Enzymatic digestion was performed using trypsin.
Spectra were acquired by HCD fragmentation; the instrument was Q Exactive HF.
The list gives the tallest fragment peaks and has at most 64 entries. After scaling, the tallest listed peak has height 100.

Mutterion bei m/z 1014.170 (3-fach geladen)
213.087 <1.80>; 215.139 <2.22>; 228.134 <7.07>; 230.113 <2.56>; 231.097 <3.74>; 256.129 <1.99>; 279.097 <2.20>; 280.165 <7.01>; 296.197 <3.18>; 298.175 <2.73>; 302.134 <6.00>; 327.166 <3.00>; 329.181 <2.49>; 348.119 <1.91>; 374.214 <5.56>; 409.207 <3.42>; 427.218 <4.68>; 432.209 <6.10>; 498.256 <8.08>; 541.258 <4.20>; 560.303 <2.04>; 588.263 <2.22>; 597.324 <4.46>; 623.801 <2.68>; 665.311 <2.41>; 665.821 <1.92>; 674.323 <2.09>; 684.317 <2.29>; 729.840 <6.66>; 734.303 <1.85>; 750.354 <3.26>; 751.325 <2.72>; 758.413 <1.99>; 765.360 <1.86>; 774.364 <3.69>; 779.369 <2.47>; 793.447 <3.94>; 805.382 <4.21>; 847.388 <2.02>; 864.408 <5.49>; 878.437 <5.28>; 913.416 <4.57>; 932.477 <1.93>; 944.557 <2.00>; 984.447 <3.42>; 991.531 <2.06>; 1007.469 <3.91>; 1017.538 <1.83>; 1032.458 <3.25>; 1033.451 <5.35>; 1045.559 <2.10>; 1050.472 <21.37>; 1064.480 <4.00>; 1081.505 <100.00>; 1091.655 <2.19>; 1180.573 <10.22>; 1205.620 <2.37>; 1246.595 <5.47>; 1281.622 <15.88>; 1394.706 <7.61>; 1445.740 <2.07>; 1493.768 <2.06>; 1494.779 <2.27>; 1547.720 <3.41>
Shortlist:
- [Carbamyl]-KTAEDYLGEPVTEAVITVPAYFNDAQR | 75%
- K[Carbamyl]TAEDYLGEPVTEAVITVPAYFNDAQR | 15%
Precursor neutral mass: 3039.488 Da
Ions assigned (best match): 374.214 -> y3 +AQR, 750.354 -> y6 +FND, 913.416 -> y7 +Y, 984.447 -> y8 +A, 1081.505 -> y9 +P, 541.258 -> y9^2+, 1180.573 -> y10 +V, 1281.622 -> y11 +T, 1394.706 -> y12 +I, 1493.768 -> y13 +V, 588.263 -> b5, 751.325 -> b6 +Y, 864.408 -> b7 +L, 1050.472 -> b9 +GE, 1246.595 -> b11 +PV, 623.801 -> b11^2+, 674.323 -> b12^2+ +T, 1547.720 -> b14 +EA, 774.364 -> b14^2+, 1064.480 -> y9-17, 256.129 -> b2-17, 327.166 -> b3-17, 734.303 -> b6-17, 847.388 -> b7-17, 1032.458 -> b9-18, 1033.451 -> b9-17, 729.840 -> b13-18^2+, 765.360 -> b14-18^2+, 213.087 -> int(TE-18), 215.139 -> int(IT), 231.097 -> int(TE), 279.097 -> int(DY), 280.165 -> int(PVT-18), 298.175 -> int(PVT), 302.134 -> int(TAE), 427.218 -> int(EPVT), 498.256 -> int(PVTEA), 597.324 -> int(PVTEAV), 1494.779 -> y13 iso1